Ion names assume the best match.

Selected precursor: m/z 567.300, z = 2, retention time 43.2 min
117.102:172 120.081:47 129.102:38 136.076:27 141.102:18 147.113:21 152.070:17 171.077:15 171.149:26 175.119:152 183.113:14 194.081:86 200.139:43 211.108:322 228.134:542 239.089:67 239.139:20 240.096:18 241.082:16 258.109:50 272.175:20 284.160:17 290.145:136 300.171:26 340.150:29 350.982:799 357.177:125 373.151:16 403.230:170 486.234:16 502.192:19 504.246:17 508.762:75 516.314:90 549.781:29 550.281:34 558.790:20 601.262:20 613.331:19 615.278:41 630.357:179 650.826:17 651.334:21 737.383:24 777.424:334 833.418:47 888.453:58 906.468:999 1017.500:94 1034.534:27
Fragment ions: 175.119 y1 +R; 290.145 y2 +D; 403.230 y3 +I; 516.314 y4 +L; 630.357 y5 +N; 777.424 y6 +F; 906.468 y7 +E; 1034.534 y8 +Q; 228.134 b2 +VQ; 357.177 b3 +E; 504.246 b4 +F; 613.331 y5-NH3; 888.453 y7-H2O; 1017.500 y8-NH3; 508.762 y8-H2O++; 211.108 b2-NH3; 340.150 b3-NH3; 486.234 b4-H2O; 601.262 b5-NH3; 200.139 a2; 558.790 precursor-NH3++; 240.096 QE-H2O internal; 258.109 QE internal; 120.081 imm F
Candidate: VQEFNLIDR
Confidence: 99%
Alternative assignments: none
PTMs: none
Formula: C50H80N14O16
Bond coverage: 8 of 8
Order not shown by the fragments: none

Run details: organism=Homo sapiens. The technique used to fragment the peptides was HCD.